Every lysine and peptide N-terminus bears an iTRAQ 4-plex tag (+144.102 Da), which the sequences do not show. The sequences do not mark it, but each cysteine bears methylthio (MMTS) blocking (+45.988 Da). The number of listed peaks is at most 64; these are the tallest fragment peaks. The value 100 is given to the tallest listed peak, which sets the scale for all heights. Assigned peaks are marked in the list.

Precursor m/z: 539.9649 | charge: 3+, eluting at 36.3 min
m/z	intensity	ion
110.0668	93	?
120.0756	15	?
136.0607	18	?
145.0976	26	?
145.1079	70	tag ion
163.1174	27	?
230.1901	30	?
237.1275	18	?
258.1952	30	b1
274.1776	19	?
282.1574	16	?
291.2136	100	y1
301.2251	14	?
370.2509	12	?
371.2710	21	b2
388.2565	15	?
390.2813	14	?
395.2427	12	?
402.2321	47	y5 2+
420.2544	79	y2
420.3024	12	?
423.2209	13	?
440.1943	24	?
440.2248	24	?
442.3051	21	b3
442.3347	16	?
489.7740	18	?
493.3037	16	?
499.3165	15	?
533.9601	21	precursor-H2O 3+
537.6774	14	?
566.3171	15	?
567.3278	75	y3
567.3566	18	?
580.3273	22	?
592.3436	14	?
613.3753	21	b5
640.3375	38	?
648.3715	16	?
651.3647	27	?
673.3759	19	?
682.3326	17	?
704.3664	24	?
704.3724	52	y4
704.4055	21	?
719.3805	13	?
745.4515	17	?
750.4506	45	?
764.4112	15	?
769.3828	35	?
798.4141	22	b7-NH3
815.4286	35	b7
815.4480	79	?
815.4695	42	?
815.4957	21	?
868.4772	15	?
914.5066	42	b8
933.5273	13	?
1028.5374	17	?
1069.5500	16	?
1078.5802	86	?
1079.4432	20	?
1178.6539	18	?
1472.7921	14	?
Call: LLAGNSDVHFEK
Conf.: firm, 99%
Alternative assignments: none
Mods: only the fixed ones | Precursor mass error: -2.3 ppm | Bonds covered: 9 of 11 | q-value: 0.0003

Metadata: The sample was prepared from Arabidopsis thaliana. Conditions of this sample: material: root; fraction: SCX fraction 48. Enzymatic digestion was performed using trypsin. Acquired on TripleTOF 5600.